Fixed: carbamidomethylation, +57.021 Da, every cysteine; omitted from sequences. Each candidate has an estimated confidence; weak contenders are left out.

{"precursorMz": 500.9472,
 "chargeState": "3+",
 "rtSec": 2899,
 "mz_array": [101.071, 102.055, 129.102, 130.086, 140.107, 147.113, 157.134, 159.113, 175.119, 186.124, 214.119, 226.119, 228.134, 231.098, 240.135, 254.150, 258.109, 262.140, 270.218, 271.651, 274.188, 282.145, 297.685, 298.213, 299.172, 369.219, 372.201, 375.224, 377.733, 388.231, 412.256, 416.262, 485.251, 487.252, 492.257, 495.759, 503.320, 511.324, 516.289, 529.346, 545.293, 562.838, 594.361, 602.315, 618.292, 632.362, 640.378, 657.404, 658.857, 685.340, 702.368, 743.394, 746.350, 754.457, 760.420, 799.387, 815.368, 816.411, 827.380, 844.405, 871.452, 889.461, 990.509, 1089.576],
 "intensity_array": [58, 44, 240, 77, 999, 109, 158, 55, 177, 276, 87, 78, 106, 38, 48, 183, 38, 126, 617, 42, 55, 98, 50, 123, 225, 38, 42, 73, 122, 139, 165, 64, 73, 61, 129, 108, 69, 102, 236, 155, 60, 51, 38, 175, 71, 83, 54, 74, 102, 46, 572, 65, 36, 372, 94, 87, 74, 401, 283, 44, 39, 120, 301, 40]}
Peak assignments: y1 = 147.113, y2 = 262.140, y3 = 375.224, y4 = 503.320, y5 = 632.362, y6 = 760.420, y7 = 889.461, y8 = 990.509, y8++ = 495.759, y9 = 1089.576, y9++ = 545.293, y10++ = 602.315, y11++ = 658.857, b2 = 298.213, b3 = 412.256, b4 = 511.324, y1-H2O = 129.102, y1-NH3 = 130.086, y6-NH3 = 743.394, y6-NH3++ = 372.201, y7-H2O = 871.452, b5-H2O = 594.361, b5-H2O++ = 297.685, a1 = 157.134, a2 = 270.218, Q immonium = 101.071, E immonium = 102.055
Assignment: K(+56.03)LNVTEQEKIDK
Estimated confidence: 0.90
Mods: propionylation on K1 | Matched intensity: 37% | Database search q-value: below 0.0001 | Protein: Alpha-enolase (ENO1, P06733) | Residues: 81-92 | Organism: Homo sapiens | Observed mass: 1499.820 Da | Order not shown by the fragments: none

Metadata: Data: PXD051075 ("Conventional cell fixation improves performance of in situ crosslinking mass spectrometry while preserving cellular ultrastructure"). The study's record names Escherichia coli and Homo sapiens. Sample details: strain: A549; material: cells; treatment: no fixation; dose: 1 mM labeling reagent; time: 30 min labeling; medium: Ham's F-12K with 10% FBS. Enzyme: trypsin. The peptide ions were fragmented by HCD; the mass spectrometer was Orbitrap Eclipse.